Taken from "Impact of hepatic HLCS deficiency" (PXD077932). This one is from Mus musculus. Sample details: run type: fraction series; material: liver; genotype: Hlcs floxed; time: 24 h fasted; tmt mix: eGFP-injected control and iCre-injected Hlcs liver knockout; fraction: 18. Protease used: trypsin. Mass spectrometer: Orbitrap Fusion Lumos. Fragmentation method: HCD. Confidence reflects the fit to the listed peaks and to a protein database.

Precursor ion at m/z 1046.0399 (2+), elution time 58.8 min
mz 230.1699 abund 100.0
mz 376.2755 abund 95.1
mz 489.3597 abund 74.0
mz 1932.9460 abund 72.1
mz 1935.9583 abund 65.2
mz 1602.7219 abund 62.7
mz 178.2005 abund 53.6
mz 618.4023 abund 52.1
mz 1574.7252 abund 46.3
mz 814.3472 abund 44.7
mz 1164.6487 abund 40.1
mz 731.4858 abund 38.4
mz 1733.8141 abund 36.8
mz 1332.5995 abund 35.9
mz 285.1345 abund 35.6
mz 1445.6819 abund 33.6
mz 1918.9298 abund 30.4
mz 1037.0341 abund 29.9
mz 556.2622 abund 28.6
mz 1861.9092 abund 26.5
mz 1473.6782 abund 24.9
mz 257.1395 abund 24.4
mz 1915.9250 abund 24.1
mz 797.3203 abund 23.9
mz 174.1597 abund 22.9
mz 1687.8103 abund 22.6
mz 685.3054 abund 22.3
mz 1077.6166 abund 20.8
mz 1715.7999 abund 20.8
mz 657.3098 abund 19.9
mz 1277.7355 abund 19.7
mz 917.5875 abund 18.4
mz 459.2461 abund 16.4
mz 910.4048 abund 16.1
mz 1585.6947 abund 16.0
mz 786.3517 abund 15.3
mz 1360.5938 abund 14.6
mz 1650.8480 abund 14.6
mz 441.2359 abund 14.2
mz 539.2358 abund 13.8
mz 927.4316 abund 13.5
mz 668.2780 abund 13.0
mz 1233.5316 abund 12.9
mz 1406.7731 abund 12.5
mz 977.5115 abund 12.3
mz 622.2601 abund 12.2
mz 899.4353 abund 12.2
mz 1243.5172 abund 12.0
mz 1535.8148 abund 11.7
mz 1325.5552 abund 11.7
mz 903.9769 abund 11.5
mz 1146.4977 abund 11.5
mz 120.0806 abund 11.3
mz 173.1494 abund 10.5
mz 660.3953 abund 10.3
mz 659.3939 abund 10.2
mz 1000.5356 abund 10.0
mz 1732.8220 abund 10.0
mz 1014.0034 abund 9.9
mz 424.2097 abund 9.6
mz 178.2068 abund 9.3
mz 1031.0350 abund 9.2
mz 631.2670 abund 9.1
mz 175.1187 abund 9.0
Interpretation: HFRDEELSC[Carbamidomethyl]SVLELK[TMT6plex]
Reliability: very strong
Not ruled out: none close
Calculated mass: 2090.0669 Da
Error: -0.8 ppm
Matched intensity: 71%
Backbone bonds with an ion: 14 of 14
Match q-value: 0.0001
Measured neutral mass: 2090.065 Da
Assigned peaks: 120.0806 (Imm-F), 230.1699 (cleaved tag), 257.1395 (a2), 285.1345 (b2), 376.2755 (y1), 424.2097 (b3-17), 441.2359 (b3), 489.3597 (y2), 539.2358 (b4-17), 556.2622 (b4), 618.4023 (y3), 622.2601 (b10-18^2), 631.2670 (b10^2), 657.3098 (a5), 668.2780 (b5-17), 685.3054 (b5), 731.4858 (y4), 786.3517 (a6), 797.3203 (b6-17), 814.3472 (b6), 899.4353 (a7), 903.9769 (y13^2), 910.4048 (b7-17), 917.5875 (y6), 927.4316 (b7), 977.5115 (y14^2), 1037.0341 (p-18^2), 1077.6166 (y7), 1164.6487 (y8), 1243.5172 (b10-18), 1277.7355 (y9), 1332.5995 (a11), 1360.5938 (b11), 1406.7731 (y10), 1445.6819 (a12), 1473.6782 (b12), 1535.8148 (y11), 1574.7252 (a13), 1585.6947 (b13-17), 1602.7219 (b13), 1650.8480 (y12), 1687.8103 (a14), 1715.7999 (b14)